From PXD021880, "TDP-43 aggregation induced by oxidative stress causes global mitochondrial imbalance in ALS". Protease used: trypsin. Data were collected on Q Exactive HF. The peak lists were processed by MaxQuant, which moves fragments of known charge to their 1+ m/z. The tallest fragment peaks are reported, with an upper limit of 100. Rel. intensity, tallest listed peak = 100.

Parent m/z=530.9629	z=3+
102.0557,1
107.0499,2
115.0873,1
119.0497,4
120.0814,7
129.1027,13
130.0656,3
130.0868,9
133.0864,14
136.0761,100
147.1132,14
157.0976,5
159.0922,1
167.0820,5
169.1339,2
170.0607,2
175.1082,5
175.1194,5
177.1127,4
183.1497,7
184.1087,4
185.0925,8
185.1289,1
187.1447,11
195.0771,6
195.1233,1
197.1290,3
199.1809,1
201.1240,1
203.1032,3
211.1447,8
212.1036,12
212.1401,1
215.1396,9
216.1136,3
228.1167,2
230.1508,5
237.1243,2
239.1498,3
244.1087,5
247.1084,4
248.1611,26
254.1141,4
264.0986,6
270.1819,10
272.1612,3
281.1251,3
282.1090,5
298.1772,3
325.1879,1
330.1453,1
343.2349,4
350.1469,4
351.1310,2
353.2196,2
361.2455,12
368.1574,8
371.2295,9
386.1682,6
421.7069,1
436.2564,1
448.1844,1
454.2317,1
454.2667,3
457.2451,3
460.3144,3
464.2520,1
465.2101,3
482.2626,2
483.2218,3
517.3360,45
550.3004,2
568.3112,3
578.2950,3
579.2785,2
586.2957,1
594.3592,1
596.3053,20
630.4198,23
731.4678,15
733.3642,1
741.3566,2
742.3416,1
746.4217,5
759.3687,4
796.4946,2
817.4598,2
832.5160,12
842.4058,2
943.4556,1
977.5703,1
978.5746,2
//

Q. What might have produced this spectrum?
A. NPSSPLYTTLGVITK
Estimated confidence: very high, 99%

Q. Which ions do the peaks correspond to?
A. 129.1027 y1-H2O, 130.0868 y1-NH3, 136.0761 imm(Y), 147.1132 y1, 157.0976 int(GV), 167.0820 int(PS-H2O), 175.1082 int(TT-CO), 183.1497 int(PL-CO), 184.1087 a2, 185.0925 int(PS), 187.1447 int(TL-CO), 195.0771 b2-NH3, 197.1290 int(TL-H2O), 203.1032 int(TT), 211.1447 int(PL), 212.1036 b2, 215.1396 int(TL), 230.1508 y2-H2O, 248.1611 y2, 270.1819 int(LGV), 272.1612 int(TLG), 281.1251 b3-H2O, 282.1090 b3-NH3, 298.1772 int(SPL), 343.2349 y3-H2O, 361.2455 y3, 368.1574 b4-H2O, 371.2295 int(TLGV), 386.1682 b4, 460.3144 y4, 465.2101 b5-H2O, 482.2626 int(PSSPL), 483.2218 b5, 517.3360 y5, 568.3112 a6, 578.2950 b6-H2O, 579.2785 b6-NH3, 594.3592 y11-H2O^2, 596.3053 b6, 630.4198 y6, 731.4678 y7, 741.3566 b7-H2O, 742.3416 b7-NH3, 759.3687 b7, 832.5160 y8, 842.4058 b8-H2O, 943.4556 b9-H2O, 977.5703 y9-H2O

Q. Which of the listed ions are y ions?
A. y1, y2, y3, y4, y5, y6, y7 and y8.

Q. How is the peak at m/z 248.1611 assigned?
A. The peak at m/z 248.1611 comes from y2, that is, the last 2 residues (TK), charge 1+.

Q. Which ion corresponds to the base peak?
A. For m/z 136.0761, the assignment is imm(Y): the immonium ion of tyrosine.

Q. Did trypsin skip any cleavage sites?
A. Count: 0.